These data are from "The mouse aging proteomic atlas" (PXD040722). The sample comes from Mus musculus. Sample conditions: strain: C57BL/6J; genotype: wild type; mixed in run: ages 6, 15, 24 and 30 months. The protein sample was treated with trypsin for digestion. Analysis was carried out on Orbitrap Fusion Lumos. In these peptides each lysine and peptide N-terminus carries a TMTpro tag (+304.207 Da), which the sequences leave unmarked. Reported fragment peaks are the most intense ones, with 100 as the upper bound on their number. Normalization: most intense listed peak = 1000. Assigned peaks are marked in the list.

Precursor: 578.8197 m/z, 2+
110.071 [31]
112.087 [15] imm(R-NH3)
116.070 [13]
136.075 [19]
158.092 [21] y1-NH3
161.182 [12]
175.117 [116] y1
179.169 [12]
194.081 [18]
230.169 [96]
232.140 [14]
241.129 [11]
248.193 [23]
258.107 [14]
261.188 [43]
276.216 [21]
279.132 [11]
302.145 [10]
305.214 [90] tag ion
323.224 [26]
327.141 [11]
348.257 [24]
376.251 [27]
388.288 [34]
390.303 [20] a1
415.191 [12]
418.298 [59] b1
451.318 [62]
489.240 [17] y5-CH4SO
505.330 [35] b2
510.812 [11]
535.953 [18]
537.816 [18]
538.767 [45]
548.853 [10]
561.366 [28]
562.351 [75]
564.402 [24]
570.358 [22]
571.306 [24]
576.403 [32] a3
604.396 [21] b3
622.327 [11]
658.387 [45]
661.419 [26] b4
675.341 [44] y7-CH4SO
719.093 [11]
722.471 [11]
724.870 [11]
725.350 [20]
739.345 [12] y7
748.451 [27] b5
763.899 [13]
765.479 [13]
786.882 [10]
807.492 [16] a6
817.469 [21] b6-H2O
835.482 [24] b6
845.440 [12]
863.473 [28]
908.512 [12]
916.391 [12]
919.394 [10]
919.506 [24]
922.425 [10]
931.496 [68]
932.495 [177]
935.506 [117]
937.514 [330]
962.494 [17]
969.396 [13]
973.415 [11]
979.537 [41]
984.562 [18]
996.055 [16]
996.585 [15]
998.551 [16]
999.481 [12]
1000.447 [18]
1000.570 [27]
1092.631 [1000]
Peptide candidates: {"LSVGSSM[Oxidation]R": "90%"}
PTMs: oxidation on M7
Chemical formula: C41[13C]7H86N12[15N]2O16S
Calculated mass: 1155.6242 Da
Intensity explained: 17%
Bonds covered: 7 of 7
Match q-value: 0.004
Source protein: Large neutral amino acids transporter small subunit 4 (Slc43a2, Q8CGA3)
Residues: 273-280
Precursor neutral mass: 1155.625 Da
Order not fixed by the main ion series: none